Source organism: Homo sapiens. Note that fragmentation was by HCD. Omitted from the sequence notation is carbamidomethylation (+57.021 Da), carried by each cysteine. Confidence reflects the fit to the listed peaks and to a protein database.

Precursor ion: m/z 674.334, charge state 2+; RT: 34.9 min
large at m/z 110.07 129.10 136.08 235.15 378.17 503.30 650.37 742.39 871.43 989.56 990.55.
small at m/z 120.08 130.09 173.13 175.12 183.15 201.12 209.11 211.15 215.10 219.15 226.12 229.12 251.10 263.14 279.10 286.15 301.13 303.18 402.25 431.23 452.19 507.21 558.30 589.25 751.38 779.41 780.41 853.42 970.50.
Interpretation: VDYVEPSPQGTR 99%
Modifications: none
Chemical formula: C58H90N16O21
Calculated monoisotopic mass: 1346.6466 Da
Organism: Homo sapiens
Residues whose order the peaks leave open: V1-D2, P6-S7, P8-T11
Ion assignments:
136.08,immonium Y
175.12,y1
201.12,int(VE-CO)
215.10,b2
226.12,int(PQ)
229.12,int(VE)
235.15,int(YV-CO)
251.10,int(DY-CO)
263.14,int(YV)
279.10,int(DY)
378.17,b3
507.21,int(DYVE)
558.30,y5
742.39,y7
853.42,y8-H2O
871.43,y8
970.50,y9